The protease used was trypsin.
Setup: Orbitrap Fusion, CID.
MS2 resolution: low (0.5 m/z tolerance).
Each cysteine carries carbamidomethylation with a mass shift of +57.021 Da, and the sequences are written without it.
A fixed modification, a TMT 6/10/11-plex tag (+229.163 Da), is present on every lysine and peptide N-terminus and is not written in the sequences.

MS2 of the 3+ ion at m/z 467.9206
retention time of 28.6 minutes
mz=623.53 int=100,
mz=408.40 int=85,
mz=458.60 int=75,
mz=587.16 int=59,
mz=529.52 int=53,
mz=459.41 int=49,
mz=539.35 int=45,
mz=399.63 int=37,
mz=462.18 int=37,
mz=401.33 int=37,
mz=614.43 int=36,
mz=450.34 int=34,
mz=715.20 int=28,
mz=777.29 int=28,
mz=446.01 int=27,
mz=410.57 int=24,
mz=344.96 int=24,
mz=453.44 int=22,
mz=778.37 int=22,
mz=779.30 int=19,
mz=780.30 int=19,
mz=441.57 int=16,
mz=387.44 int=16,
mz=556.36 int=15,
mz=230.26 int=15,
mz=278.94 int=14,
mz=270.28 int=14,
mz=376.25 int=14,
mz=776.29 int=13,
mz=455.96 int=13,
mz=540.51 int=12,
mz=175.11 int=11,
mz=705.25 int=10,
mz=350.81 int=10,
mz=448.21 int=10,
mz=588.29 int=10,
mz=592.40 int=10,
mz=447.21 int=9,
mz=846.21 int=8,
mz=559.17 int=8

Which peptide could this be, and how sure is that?
  DLEQMPQRR	near certain

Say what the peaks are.
175.11 is y1 | 278.94 is y4^2 | 344.96 is b1 | 408.40 is y6^2 | 462.18 is p-18^3 | 529.52 is y8^2 | 556.36 is y4 | 559.17 is a3 | 587.16 is b3 | 588.29 is b3 M+1 | 614.43 is b8^2 | 715.20 is b4 | 846.21 is b5

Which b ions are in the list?
b1, b3, b4, b5 and b8.